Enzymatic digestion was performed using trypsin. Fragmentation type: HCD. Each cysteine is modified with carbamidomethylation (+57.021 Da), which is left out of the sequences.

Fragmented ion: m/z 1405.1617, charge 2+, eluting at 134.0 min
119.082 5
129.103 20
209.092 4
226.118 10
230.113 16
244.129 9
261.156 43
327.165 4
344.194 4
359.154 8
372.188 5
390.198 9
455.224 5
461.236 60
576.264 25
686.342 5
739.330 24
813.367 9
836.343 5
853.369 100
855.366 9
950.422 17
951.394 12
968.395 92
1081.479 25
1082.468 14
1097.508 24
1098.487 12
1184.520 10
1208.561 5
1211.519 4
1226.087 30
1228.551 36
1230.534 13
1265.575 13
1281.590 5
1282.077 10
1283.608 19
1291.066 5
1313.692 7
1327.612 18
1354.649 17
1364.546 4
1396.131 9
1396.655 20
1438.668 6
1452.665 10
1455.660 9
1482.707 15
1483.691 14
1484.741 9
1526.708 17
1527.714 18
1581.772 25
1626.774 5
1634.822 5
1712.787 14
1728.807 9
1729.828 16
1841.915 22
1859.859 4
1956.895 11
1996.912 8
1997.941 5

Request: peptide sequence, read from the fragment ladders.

The neutral mass calculated from the precursor m/z 1405.1617 and charge 2+ is 2808.309 Da.

y series | from C-terminus | start H2O + H+ (19.018):
y2 261.156: +242.138 = a gap (could be E + L/I, or K + N, in either order)
y3 390.198: +129.042 = E
y4 461.236: +71.038 = A
y5 576.264: +115.028 = D
y6 739.330: +163.066 = Y
y7 853.369: +114.039 = N
y8 968.395: +115.026 = perhaps D
y9 1081.479: +113.084 = L/I
y10 1228.551: +147.072 = F
y11 1327.612: +99.061 = V
y12 1455.660: +128.048 = Q
y13 1526.708: +71.048 = A
y 1859.859: +333.151 = a gap (could be F + W, in either order)
y 1996.912: +137.053 = H
Intact peptide (MH+) less the final y ion: 812.40 = a stretch that the mass alone does not identify

b series read N-terminus first; origin at a proton (1.007):
b2 230.113: +229.106 = a gap (could be Q + T, in either order)
b3 359.154: +129.041 = E
b 813.367: +454.213 = a stretch that the mass alone does not identify
b 950.422: +137.055 = H
b 1097.508: +147.086 = F
b 1184.520: +87.012 = S
b 1283.608: +99.088 = V
b 1354.649: +71.041 = A
b 1482.707: +128.058 = Q
b 1581.772: +99.065 = V
b 1841.915: +260.143 = a gap (could be F + L/I, in either order)

The steps fix <gap 229.106>E<gap 454.213>HFSVAQVFL<gap 115.026>NYDAE<gap 242.138>, where a mass stands for residues that they leave open. L stands for leucine or isoleucine, which have the same mass.

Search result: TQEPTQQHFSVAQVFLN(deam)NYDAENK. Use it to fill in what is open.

- TQ: calculated 229.106, observed 229.106
- PTQQ: calculated 454.218, observed 454.213
- N(deam): calculated 115.027, observed 115.026
- NK: calculated 242.138, observed 242.138
The peptide's calculated mass is 2808.299 Da.

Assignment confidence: near certain
Fragment matches: y2 at 261.16; y3 at 390.20; y4 at 461.24; y5 at 576.26; y6 at 739.33; y7 at 853.37; y8 at 968.40; y9 at 1081.48; y10 at 1228.55; y11 at 1327.61; y12 at 1455.66; y13 at 1526.71; y15 at 1712.79; y16 at 1859.86; y17 at 1996.91; y21++ at 1226.09; b2 at 230.11; b3 at 359.15; b7 at 813.37; b8 at 950.42; b9 at 1097.51; b10 at 1184.52; b11 at 1283.61; b12 at 1354.65; b13 at 1482.71; b14 at 1581.77; b15 at 1728.81; b16 at 1841.92; y1-H2O at 129.10; y2-NH3 at 244.13; y3-H2O at 372.19; y7-NH3 at 836.34; y10-NH3 at 1211.52; y12-NH3 at 1438.67; y22-H2O++ at 1281.59; y22-NH3++ at 1282.08; b11-H2O at 1265.58; precursor-H2O++ at 1396.13; precursor-NH3++ at 1396.66; internal PTQ at 327.17; internal PTQQ at 455.22; y13 isotope at 1527.71